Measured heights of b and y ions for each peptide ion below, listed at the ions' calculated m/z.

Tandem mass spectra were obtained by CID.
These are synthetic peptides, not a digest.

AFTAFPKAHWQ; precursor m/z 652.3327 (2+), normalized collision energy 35
219.1128   2 = b2
320.1605   5 = b3
333.1557   7 = y2
383.7034   1 = y6++
391.1976   5 = b4
457.2376   5 = y7++
470.2146   3 = y3
486.2585   4 = b9++
492.7561   5 = y8++
538.2660   7 = b5
541.2518   2 = y4
543.2800   21 = y9++
579.2982   26 = b10++
616.8142   4 = y10++
635.3188   100 = b6
669.3467   2 = y5
766.3995   52 = y6
834.4509   2 = b8
913.4679   18 = y7
971.5098   23 = b9
984.5050   5 = y8
1085.5527   4 = y9
1157.5891   6 = b10

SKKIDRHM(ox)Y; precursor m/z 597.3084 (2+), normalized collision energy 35
216.1343   33 = b2
286.6738   2 = b5++
311.6419   3 = y4++
329.1166   17 = y2
344.2292   10 = b3
369.1554   4 = y5++
433.2538   15 = b7++
457.3133   52 = b4
466.1755   28 = y3
489.7449   100 = y7++
506.7715   88 = b8++
553.7924   8 = y8++
572.3402   72 = b5
622.2766   72 = y4
728.4413   26 = b6
737.3035   62 = y5
850.3876   98 = y6
865.5002   43 = b7
978.4825   46 = y7
1012.5356   3 = b8

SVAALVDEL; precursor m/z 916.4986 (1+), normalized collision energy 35
329.1819   2 = b4
442.2660   12 = b5
475.2399   3 = y4
541.3344   23 = b6
588.3239   8 = y5
656.3614   24 = b7
659.3610   12 = y6
730.3981   14 = y7
785.4039   100 = b8

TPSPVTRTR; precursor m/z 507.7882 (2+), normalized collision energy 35
175.1190   25 = y1
199.1077   20 = b2
276.1666   12 = y2
286.1397   18 = b3
365.2219   73 = y6++
370.2085   5 = b7++
408.7379   100 = y7++
420.7323   2 = b8++
432.2677   8 = y3
457.2643   62 = y8++
482.2609   10 = b5
533.3154   5 = y4
729.4366   32 = y6
739.4097   5 = b7
816.4686   12 = y7
840.4574   22 = b8

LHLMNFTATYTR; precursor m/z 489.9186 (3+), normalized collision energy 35
175.1190   7 = y1
251.1503   15 = b2
270.6425   10 = y4++
276.1666   10 = y2
306.1610   10 = y5++
356.6848   15 = y6++
378.6967   12 = b6++
429.2206   100 = b7++
430.2191   15 = y7++
439.2299   34 = y3
464.7391   46 = b8++
515.2629   20 = b9++
540.2776   56 = y4
596.7946   17 = b10++
609.3177   12 = b5
611.3148   61 = y5
647.3184   2 = b11++
712.3624   12 = y6
756.3862   22 = b6
857.4338   15 = b7
859.4308   2 = y7
928.4709   5 = b8

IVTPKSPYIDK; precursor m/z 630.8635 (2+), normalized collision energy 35
213.1598   7 = b2
262.1397   11 = y2
270.1812   2 = b5++
313.6972   2 = b6++
314.2074   10 = b3
361.6896   2 = y6++
375.2238   12 = y3
411.2602   2 = b4
425.7371   8 = y7++
443.7553   2 = b8++
474.2635   25 = y8++
500.2973   4 = b9++
524.7873   100 = y9++
538.2871   4 = y4
539.3552   4 = b5
557.8108   7 = b10++
574.3215   11 = y10++
635.3399   4 = y5
722.3719   14 = y6
723.4399   8 = b7
850.4669   7 = y7
886.5033   3 = b8
947.5197   51 = y8
999.5873   5 = b9
1048.5674   18 = y9
1114.6143   9 = b10
1147.6357   1 = y10

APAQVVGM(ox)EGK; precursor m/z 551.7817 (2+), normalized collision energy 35
169.0972   8 = b2
204.1343   9 = y2
240.1343   9 = b3
333.1768   4 = y3
368.1928   20 = b4
432.2182   2 = y8++
467.2613   44 = b5
480.2122   5 = y4
516.2631   94 = y10++
537.2337   65 = y5
566.3297   21 = b6
623.3511   3 = b7
636.3021   100 = y6
735.3705   69 = y7
770.3865   5 = b8
863.4291   32 = y8
899.4291   20 = b9
934.4662   40 = y9
956.4506   5 = b10
1031.5190   1 = y10

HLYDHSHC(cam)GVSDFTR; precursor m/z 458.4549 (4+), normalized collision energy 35
175.1190   7 = y1
212.1212   6 = y3++
251.1503   5 = b2
251.7820   2 = b6+++
269.6346   4 = y4++
276.1666   20 = y2
313.1506   24 = y5++
333.6534   4 = b5++
350.8119   5 = b8+++
362.6848   3 = y6++
369.8190   41 = b9+++
377.1694   1 = b6++
402.8418   77 = b10+++
414.2136   1 = b3
423.2350   60 = y3
431.8525   60 = b11+++
434.8596   8 = y11+++
445.6988   17 = b7++
470.1948   42 = b12+++
471.2109   6 = y8++
519.2176   2 = b13+++
525.7142   7 = b8++
527.5564   3 = y13+++
529.2405   7 = b4
538.2620   38 = y4
539.7404   9 = y9++
552.9001   2 = b14+++
554.2249   69 = b9++
565.2511   3 = y14+++
583.2564   4 = y10++
603.7591   90 = b10++
625.2940   100 = y5
647.2751   8 = b11++
704.7886   22 = b12++
724.3624   3 = y6
778.3228   1 = b13++
781.3839   2 = y7

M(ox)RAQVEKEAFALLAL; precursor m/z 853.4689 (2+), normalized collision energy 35
304.1438   1 = b2
375.1809   3 = b3
429.3072   1 = y4
488.2973   3 = y9++
494.7477   2 = b8++
500.3443   1 = y5
503.2395   8 = b4
530.2662   4 = b9++
602.3079   20 = b5
603.8004   8 = b10++
639.3190   9 = b11++
647.4127   2 = y6
666.3821   3 = y12++
695.8610   39 = b12++
718.4498   1 = y7
731.3505   75 = b6
752.4030   42 = b13++
779.9512   4 = y14++
787.9216   100 = b14++
859.4454   8 = b7
975.5873   3 = y9
988.4880   15 = b8
1059.5251   15 = b9
1206.5936   8 = b10
1277.6307   7 = b11
1390.7147   2 = b12

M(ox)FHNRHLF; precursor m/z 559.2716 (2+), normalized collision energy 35
166.0863   3 = y1
279.1703   3 = y2
295.1111   2 = b2
343.6903   1 = y5++
412.2197   21 = y6++
416.2292   3 = y3
420.1901   31 = b6++
432.1700   5 = b3
476.7321   100 = b7++
485.7539   34 = y7++
546.2130   2 = b4
572.3303   1 = y4
686.3733   8 = y5
702.3140   5 = b5
823.4322   5 = y6
839.3729   9 = b6
952.4570   2 = b7
970.5006   1 = y7

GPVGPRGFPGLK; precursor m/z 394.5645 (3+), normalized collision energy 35
155.0815   17 = b2
254.1499   7 = b3
282.6663   3 = b6++
311.1714   2 = b4
384.7112   1 = b8++
414.2711   2 = y4
436.2610   12 = y8++
464.7718   80 = y9++
514.3060   100 = y10++
518.2903   1 = b11++
562.8324   2 = y11++

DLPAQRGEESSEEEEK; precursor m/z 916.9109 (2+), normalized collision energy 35
276.1554   3 = y2
405.1980   2 = y3
534.2406   3 = y4
663.2832   1 = y5
681.3679   2 = b6
738.3893   2 = b7
750.3152   2 = y6
802.8553   34 = y14++
837.3472   7 = y7
843.8581   2 = b15++
859.3974   100 = y15++
867.4319   7 = b8
966.3898   3 = y8
996.4745   8 = b9
1083.5065   4 = b10
1152.4539   3 = y10
1170.5386   2 = b11
1299.5812   5 = b12
1428.6238   5 = b13
1507.6506   1 = y13
1557.6664   10 = b14
1604.7035   1 = y14
1686.7090   6 = b15

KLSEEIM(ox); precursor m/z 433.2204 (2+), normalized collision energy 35
166.0532   45 = y1
242.1863   9 = b2
279.1373   28 = y2
329.2183   6 = b3
408.1799   6 = y3
458.2609   10 = b4
537.2225   5 = y4
587.3035   28 = b5
624.2545   13 = y5
700.3876   100 = b6